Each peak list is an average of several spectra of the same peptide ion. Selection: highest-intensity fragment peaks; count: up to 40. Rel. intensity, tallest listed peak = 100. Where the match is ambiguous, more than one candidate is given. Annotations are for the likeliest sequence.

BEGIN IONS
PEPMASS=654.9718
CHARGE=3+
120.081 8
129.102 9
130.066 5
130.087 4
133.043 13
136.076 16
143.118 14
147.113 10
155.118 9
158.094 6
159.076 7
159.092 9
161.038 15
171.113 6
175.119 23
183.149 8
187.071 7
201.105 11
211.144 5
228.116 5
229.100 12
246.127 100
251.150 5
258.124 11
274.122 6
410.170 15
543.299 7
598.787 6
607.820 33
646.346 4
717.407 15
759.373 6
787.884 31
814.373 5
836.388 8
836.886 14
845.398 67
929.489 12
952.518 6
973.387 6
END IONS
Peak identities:
mz,ion
175.119,y1 +R
717.407,y6
929.489,y8 +PD
543.299,y9^2 +R
607.820,y10^2 +E
759.373,y13^2 +STD
787.884,y14^2 +G
845.398,y15^2 +N[Deamidated]
274.122,b2 +C[Carbamidomethyl]I
158.094,y1-17
836.388,y15-18^2
836.886,y15-17^2
133.043,a1
246.127,a2
143.118,int(VA-28)
171.113,int(VA)
Candidate sequences: {"C[Carbamidomethyl]IN[Deamidated]GSTDERPDQLVAMR": "99%"}
Modified residues: carbamidomethylation on C1 and deamidation on N3 | Intensity explained: 65% | Protein: Zinc transport protein ZntB (zntB, P64423) | Order not shown by the fragments: C1-I2, S5-D7, P10-D11, Q12-M16

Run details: Source organism: Escherichia coli. Fragmentation was carried out by HCD.